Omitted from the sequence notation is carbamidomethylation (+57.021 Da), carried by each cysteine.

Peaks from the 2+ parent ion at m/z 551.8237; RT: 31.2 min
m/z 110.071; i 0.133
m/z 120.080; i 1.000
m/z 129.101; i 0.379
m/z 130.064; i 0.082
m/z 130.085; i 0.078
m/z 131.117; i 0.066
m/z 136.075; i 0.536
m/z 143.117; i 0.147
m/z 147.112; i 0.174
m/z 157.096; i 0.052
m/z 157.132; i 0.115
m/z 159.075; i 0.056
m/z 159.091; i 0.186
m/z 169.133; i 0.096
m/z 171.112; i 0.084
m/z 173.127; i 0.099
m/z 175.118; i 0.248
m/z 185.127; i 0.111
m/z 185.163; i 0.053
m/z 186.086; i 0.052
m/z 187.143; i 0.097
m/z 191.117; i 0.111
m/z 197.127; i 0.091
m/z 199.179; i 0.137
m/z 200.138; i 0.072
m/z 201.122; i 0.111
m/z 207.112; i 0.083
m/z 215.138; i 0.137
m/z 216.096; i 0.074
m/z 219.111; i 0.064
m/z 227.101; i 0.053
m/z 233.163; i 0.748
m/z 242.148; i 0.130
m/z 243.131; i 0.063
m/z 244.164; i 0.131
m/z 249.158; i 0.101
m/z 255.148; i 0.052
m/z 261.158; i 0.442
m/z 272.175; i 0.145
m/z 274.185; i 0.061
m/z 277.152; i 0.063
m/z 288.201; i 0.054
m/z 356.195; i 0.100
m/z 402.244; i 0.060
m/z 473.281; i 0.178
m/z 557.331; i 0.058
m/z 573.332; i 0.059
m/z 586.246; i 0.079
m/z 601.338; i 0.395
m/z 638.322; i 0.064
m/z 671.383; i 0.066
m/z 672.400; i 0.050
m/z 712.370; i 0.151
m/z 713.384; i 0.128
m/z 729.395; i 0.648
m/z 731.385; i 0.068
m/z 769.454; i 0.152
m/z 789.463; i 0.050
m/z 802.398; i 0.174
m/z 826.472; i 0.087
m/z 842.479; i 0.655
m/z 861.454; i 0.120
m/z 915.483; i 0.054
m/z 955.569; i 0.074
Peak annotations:
- y1 +R, 175.12
- y2 +I, 288.20
- y3 +N, 402.24
- y4 +A, 473.28
- y5 +Q, 601.34
- y6 +Q, 729.40
- y7 +I, 842.48
- y8 +L, 955.57
- b2 +FL, 261.16
- y6-NH3, 712.37
- a2, 233.16
- int. AN, 186.09
- int. IQ, 242.15
- Imm-F, 120.08
ID: FLIQQANIR
Assignment confidence: toss-up
Close rivals: FLIQQANLR (toss-up)

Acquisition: Sample conditions: organism: human gut metagenome; material: feces (ex vivo cultured gut microbiota). Enzymatic digestion was performed using trypsin. Peptides were fragmented with HCD and the spectra were recorded on Orbitrap Exploris 480.